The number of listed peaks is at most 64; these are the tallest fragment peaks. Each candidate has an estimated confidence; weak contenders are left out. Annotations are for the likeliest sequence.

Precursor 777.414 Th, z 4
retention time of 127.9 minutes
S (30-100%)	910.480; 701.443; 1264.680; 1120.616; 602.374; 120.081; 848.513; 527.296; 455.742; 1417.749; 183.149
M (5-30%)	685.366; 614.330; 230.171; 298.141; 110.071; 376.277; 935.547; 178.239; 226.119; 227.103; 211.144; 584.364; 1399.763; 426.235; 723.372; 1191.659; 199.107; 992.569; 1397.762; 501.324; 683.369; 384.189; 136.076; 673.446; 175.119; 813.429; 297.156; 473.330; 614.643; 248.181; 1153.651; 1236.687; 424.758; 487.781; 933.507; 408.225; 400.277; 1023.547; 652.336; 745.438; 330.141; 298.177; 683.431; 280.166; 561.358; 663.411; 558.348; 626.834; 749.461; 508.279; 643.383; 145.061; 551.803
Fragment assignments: 175.119 (y(1)) | 527.296 (y(5)) | 614.330 (y(6)) | 685.366 (y(7)) | 813.429 (y(8)) | 910.480 (y(9)) | 455.742 (y(9)^2) | 1120.616 (y(11)) | 1191.659 (y(12)) | 1417.749 (y(14)) | 400.277 (b(2)) | 501.324 (b(3)) | 602.374 (b(4)) | 701.443 (b(5)) | 848.513 (b(6)) | 935.547 (b(7)) | 992.569 (b(8)) | 1264.680 (b(11)) | 551.803 (y(11)-18^2) | 652.336 (y(13)-17^2) | 584.364 (b(4)-18) | 683.431 (b(5)-18) | 473.330 (a(3)) | 673.446 (a(5)) | 1236.687 (a(11)) | 145.061 (int(SG)) | 183.149 (int(PI-28)) | 199.107 (int(PE-28)) | 211.144 (int(PI)) | 226.119 (int(QP)) | 227.103 (int(PE)) | 280.166 (int(PIS-18)) | 297.156 (int(PQA)) | 298.141 (int(PEA)) | 298.177 (int(PIS)) | 330.141 (int(GSGQ)) | 384.189 (int(PQAS)) | 426.235 (int(QPIS)) | 508.279 (int(PEAPL)) | 120.081 (Imm-F) | 230.171 (intact tag)
Candidates:
  (tmt)-GLTTVFSGSGQPISQPEAPLPQASPAPSR - very strong
Modifications: a TMT 6/10/11-plex tag on the N-terminus
Molecular formula: C134[13C]4H221N36[15N]O44
Theoretical neutral mass: 3105.6298 Da
Intensity explained: 79%
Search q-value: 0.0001
Species: Felis catus
Observed mass: 3105.627 Da
Order not shown by the fragments: G1-L2, S9-Q11, P12-Q15, P16-E17, P19-L20, P25-S28

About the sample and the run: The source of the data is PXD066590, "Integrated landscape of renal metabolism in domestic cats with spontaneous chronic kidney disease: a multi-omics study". The sample material stems from Felis catus. The peptides result from digestion with trypsin. The peptides were measured on Orbitrap Fusion Lumos.